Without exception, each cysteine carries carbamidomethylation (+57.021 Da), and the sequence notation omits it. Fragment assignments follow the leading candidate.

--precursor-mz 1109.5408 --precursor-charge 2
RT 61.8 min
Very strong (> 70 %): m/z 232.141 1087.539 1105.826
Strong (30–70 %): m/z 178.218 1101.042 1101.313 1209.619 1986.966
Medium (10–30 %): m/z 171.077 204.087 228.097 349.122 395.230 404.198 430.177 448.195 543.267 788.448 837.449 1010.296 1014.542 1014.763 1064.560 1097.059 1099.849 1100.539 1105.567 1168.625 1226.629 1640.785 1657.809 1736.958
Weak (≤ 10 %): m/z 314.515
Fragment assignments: 232.141: y2, 1226.629: y12, 1657.809: y16, 349.122: b3, 448.195: b4, 1986.966: b19, 1209.619: y12-17, 430.177: b4-18, 543.267: b5-18, 1640.785: b16-18, 1100.539: parent-18^2, 1101.042: parent-17^2
Peptide candidates: {"TCSVITCGIPVTNGTPGRDGR": "very likely, 90%"}
Mods: only the fixed ones; Chemical formula: C89H152N30O32S2; Calculated mass: 2217.0630 Da; Precursor error: +1.8 ppm; Bond coverage: 5 of 20; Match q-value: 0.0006

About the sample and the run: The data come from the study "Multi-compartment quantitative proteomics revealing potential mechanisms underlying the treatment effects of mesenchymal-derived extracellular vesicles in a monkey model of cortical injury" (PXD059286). Source species: Macaca mulatta. Conditions of this sample: material: depleted plasma; health: cortical injury of primary motor cortex; time: 14 days after injury (before second infusion). Proteins were proteolysed with trypsin. Instrument: Orbitrap Fusion Lumos (fragmentation by HCD).